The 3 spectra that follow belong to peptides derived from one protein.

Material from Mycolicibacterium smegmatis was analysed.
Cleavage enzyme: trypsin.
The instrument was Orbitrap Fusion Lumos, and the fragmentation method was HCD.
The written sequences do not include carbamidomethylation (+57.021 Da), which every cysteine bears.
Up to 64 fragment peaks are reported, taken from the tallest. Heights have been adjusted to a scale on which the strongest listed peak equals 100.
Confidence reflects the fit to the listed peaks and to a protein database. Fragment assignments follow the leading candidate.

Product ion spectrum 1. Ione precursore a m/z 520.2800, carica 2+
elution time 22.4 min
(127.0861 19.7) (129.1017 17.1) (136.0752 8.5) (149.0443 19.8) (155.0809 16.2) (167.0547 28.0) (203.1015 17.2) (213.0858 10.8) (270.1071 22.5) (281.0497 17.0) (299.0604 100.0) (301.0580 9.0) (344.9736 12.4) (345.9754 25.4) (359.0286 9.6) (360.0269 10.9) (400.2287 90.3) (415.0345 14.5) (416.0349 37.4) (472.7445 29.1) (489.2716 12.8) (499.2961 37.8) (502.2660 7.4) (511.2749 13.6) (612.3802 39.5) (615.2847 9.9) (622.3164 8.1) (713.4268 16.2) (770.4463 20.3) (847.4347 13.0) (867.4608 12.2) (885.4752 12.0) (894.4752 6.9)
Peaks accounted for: 127.0861 is a2, 155.0809 is b2, 213.0858 is int. PD, 270.1071 is b3, 400.2287 is y4, 499.2961 is y5, 511.2749 is precursor-H2O^2, 612.3802 is y6, 622.3164 is b7-H2O, 713.4268 is y7, 770.4463 is y8, 847.4347 is b10-H2O, 867.4608 is y9-H2O, 885.4752 is y9
Top hit: GPDGTLVPAGR
P(correct): 99%

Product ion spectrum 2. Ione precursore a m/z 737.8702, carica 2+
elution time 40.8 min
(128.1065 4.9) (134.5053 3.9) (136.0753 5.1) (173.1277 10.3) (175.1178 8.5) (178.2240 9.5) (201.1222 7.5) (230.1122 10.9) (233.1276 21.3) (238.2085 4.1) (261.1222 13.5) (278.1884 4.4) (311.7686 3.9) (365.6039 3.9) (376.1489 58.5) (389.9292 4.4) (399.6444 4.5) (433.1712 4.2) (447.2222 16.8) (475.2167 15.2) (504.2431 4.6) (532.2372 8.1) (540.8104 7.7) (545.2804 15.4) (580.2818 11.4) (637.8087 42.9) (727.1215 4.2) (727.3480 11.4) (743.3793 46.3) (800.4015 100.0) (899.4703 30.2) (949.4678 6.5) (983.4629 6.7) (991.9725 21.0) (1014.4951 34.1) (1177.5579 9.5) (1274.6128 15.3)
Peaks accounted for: 136.0753 is immonium Y, 173.1277 is a2, 175.1178 is y1, 201.1222 is b2, 233.1276 is int. PY-CO, 261.1222 is int. PY, 376.1489 is int. PYD, 475.2167 is int. PYDV, 532.2372 is int. PYDVG, 545.2804 is y4, 580.2818 is y10-H2O^2, 637.8087 is y11^2, 743.3793 is y6, 800.4015 is y7, 899.4703 is y8, 1014.4951 is y9, 1177.5579 is y10, 1274.6128 is y11
Top hit: VTPYDVGPTPSWR
P(correct): 99%

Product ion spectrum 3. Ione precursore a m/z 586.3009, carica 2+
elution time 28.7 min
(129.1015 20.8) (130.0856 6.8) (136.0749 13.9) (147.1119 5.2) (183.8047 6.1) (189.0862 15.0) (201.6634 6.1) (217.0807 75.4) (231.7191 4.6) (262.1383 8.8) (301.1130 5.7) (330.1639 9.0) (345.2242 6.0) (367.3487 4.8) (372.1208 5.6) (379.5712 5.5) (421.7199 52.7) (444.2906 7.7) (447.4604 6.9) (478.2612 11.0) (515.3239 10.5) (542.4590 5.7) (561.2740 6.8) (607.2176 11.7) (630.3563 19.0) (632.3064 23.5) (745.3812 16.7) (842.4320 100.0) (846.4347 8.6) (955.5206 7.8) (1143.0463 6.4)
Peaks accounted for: 189.0862 is a2, 217.0807 is b2, 330.1639 is b3, 345.2242 is y3, 421.7199 is y8^2, 444.2906 is y4, 478.2612 is y9^2, 515.3239 is y5, 630.3563 is y6, 745.3812 is y7, 842.4320 is y8, 955.5206 is y9
Top hit: SEIPDDAVAVR
P(correct): 99%
Looks chimeric with: ANDPTENVATIANNGTR [z=3] - 301.1130 is b3, 561.2740 is y5, 632.3064 is y6, 846.4347 is y8

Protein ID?
Probable arabinosyltransferase A (MSMEG_6389, A0R614).

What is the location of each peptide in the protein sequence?
GPDGTLVPAGR (891-901), VTPYDVGPTPSWR (902-914), SEIPDDAVAVR (921-931).

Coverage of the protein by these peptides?
covered=35; length=1082 residues; coverage=3%